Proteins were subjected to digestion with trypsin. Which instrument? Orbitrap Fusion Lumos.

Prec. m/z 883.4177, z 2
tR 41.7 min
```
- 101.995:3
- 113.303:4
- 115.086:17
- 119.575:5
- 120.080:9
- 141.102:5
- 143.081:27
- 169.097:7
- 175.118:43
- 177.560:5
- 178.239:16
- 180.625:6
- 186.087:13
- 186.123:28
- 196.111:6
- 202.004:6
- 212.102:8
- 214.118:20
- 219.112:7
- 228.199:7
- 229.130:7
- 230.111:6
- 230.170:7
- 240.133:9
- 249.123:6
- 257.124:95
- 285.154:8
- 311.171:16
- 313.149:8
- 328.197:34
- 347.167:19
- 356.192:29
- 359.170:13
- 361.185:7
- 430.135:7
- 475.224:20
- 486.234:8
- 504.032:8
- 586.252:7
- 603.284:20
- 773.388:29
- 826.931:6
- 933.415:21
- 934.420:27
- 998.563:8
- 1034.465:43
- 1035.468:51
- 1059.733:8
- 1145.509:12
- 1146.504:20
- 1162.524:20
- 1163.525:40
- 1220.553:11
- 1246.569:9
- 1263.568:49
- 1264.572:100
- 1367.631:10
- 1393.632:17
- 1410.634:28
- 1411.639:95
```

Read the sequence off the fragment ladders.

In neutral form, the 2+ precursor at m/z 883.4177 has a mass of 1764.821 Da.

Stepping through the y ions from the C-terminus, beginning from water plus a proton (19.018):
y1 175.118: +156.100 = R
y3 347.167: +172.049 = a gap that may be D + G (this step gives no order)
y4 475.224: +128.057 = Q
y5 603.284: +128.060 = Q
y7 773.388: +170.104 = a gap that may be A + V, or G + L/I (this step gives no order)
y8 933.415: +160.027 = C(+57.02)
y9 1034.465: +101.050 = T
y10 1162.524: +128.059 = Q
y11 1263.568: +101.044 = T
y12 1410.634: +147.066 = F
Beyond the last y ion, up to the whole peptide (MH+): 355.19 = residues not identified by this step

b series, N-terminal residue first, counted from a proton (1.007):
b2 143.081: +142.074 = possibly A + A
b3 257.124: +114.043 = N
b4 356.192: +99.068 = V

These steps get as far as {142.074}NVFTQTC[Carbamidomethyl]{170.104}QQ{172.049}R, leaving the gaps open.

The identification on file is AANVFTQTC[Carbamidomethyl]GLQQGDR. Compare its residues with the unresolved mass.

AA accounts for the 142.074 gap (calc. 142.074).
GL accounts for the 170.104 gap (calc. 170.106).
GD accounts for the 172.049 gap (calc. 172.048).
Peptide mass: 1764.821 Da (calculated).

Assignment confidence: very high
Marked peaks: 175.118: y1 | 347.167: y3 | 475.224: y4 | 603.284: y5 | 773.388: y7 | 933.415: y8 | 1034.465: y9 | 1162.524: y10 | 1263.568: y11 | 1410.634: y12 | 143.081: b2 | 257.124: b3 | 356.192: b4 | 586.252: y5-NH3 | 486.234: b5-NH3 | 115.086: a2 | 229.130: a3 | 328.197: a4 | 186.087: internal-AN | 186.123: internal-NV-CO | 212.102: internal-TQ-H2O | 214.118: internal-NV | 230.111: internal-TQ | 249.123: internal-FT | 285.154: internal-ANV | 361.185: internal-NVF | 120.080: imm(F) | 1035.468: y9 iso1